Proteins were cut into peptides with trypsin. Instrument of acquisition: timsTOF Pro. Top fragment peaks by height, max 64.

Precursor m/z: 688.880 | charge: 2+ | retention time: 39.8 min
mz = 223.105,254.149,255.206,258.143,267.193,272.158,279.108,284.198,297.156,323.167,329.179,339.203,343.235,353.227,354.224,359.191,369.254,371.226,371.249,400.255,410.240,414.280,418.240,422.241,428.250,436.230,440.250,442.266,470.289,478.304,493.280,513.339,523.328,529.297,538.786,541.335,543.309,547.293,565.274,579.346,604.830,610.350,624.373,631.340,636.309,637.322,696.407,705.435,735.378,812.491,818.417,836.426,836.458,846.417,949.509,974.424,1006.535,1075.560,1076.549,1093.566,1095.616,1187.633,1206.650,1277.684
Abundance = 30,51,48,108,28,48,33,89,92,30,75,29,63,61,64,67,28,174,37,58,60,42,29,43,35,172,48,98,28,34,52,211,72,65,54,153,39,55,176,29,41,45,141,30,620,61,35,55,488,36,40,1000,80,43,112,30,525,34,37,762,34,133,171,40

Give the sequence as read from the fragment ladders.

Precursor at m/z 688.880 and 2+, hence neutral mass 1375.745 Da.

With water plus a proton (19.018) as the starting point, the y ladder from the C-terminus reads:
y? 436.230: +417.212 = a gap (residues unknown)
y? 565.274: +129.044 = E
y? 636.309: +71.035 = A
y? 735.378: +99.069 = V
y? 836.426: +101.048 = T
y? 949.509: +113.083 = L/I
y? 1006.535: +57.026 = G
y? 1093.566: +87.031 = S
y? 1206.650: +113.084 = L/I
y? 1277.684: +71.034 = A
From the final y ion to the full peptide (MH+): 99.07 = V

b series, read from the N-terminus, beginning at a proton (1.007):
b? 284.198: +283.191 = a gap (residues unknown)
b? 371.226: +87.028 = S
b? 428.250: +57.024 = G
b? 541.335: +113.085 = L/I
b? 812.491: +271.156 = a gap (residues unknown)

Reading, N- to C-terminus: VALSGLTVAE[gap 417.212] (unresolved stretches are given as masses). Each L may be isoleucine.

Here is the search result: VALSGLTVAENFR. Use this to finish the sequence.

NFR weighs 417.212, for the gap of 417.212.
Its calculated mass is 1375.746 Da, and the precursor gives 1375.745.

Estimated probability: 99%
Fragment assignments:
258.143 → internal LSG
284.198 → b3
343.235 → a4
359.191 → y6-H2O^2
371.226 → b4
400.255 → a5
410.240 → b5-H2O
428.250 → b5
436.230 → y3
513.339 → a6
523.328 → b6-H2O
541.335 → b6
565.274 → y4
624.373 → b7-H2O
636.309 → y5
735.378 → y6
812.491 → b9
818.417 → y7-H2O
836.426 → y7
949.509 → y8
1006.535 → y9
1075.560 → y10-H2O
1093.566 → y10
1206.650 → y11
1277.684 → y12